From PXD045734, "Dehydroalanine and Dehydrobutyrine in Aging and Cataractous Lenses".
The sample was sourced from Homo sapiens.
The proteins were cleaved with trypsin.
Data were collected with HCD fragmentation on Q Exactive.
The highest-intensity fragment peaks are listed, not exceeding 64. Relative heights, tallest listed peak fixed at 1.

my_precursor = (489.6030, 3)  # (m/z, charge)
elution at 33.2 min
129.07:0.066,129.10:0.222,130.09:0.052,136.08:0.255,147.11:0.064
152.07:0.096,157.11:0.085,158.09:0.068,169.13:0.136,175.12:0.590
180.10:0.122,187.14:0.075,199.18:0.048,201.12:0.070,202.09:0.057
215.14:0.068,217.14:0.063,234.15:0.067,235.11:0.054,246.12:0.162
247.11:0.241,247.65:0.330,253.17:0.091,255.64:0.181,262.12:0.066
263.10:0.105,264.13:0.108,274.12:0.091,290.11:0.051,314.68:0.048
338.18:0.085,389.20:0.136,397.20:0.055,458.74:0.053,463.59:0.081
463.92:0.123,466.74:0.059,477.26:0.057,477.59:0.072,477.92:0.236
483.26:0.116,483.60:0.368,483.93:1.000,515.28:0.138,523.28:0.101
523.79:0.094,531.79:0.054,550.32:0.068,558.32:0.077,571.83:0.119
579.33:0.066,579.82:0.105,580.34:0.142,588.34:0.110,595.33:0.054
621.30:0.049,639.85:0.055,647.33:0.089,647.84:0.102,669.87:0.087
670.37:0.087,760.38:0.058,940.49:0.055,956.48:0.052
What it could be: {"QYLLRP(+15.99)GEYRR": "30%", "another sequence or form": "70%"}
Peaks accounted for: 175.12 [y1]; 247.65 [y3^2]; 397.20 [y6^2]; 531.79 [y8^2]; 588.34 [y9^2]; 669.87 [y10^2]; 157.11 [y1-H2O]; 158.09 [y1-NH3]; 477.26 [y3-NH3]; 466.74 [y7-NH3^2]; 523.28 [y8-NH3^2]; 579.33 [y9-H2O^2]; 579.82 [y9-NH3^2]; 274.12 [b2-H2O]; 956.48 [b8-NH3]; 264.13 [a2]; 483.60 [p-H2O^3]; 483.93 [p-NH3^3]; 136.08 [imm(Y)]; 670.37 [y10^2 iso1]